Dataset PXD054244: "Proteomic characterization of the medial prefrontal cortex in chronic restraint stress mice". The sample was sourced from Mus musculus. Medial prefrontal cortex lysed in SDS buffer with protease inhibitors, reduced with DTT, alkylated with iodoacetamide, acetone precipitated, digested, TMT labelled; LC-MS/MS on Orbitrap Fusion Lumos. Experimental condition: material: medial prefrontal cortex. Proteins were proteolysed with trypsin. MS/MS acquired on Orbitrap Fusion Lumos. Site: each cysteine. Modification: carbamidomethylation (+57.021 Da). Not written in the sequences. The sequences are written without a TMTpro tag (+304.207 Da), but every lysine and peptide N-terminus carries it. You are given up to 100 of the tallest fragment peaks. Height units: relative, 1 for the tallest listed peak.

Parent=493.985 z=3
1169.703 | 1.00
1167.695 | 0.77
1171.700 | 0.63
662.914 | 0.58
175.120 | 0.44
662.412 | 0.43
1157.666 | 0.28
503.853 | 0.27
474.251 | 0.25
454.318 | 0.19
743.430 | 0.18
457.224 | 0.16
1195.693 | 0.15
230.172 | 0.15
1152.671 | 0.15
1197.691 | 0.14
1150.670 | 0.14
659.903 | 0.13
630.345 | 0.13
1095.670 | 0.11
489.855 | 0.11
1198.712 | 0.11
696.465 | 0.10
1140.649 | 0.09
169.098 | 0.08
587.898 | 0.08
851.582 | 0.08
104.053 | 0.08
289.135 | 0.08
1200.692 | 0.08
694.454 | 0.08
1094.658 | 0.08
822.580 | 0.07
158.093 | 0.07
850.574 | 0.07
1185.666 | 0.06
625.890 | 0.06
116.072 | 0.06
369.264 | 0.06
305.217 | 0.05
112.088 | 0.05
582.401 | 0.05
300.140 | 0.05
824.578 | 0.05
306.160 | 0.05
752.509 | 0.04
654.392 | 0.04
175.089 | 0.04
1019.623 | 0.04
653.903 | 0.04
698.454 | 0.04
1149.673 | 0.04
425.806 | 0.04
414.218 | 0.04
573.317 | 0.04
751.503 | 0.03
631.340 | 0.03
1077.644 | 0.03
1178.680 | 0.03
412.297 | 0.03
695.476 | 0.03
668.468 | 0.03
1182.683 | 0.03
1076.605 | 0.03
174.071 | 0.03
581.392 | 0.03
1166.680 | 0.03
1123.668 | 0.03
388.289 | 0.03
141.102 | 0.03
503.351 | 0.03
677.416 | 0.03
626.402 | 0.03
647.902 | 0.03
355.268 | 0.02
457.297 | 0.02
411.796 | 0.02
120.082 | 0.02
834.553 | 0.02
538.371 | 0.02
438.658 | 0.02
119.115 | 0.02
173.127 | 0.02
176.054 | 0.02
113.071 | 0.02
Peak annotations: y1 (175.120), y2 (306.160), y4 (474.251), y5 (573.317), y6 (630.345), y7 (743.430), b1^2 (369.264), b2^2 (425.806), b3^2 (454.318), b4^2 (503.853), b6^2 (587.898), y1-NH3 (158.093), y2-NH3 (289.135), y4-NH3 (457.224), internal-PAM (300.140), M immonium (104.053), R-NH3 immonium (112.088), cleaved tag (305.217)
Suggested sequence: KLGVPAMR - 99%
Modifications: only the fixed ones | Elemental formula: C54[13C]14H120N14[15N]4O15S | Order taken from the database: P5-A6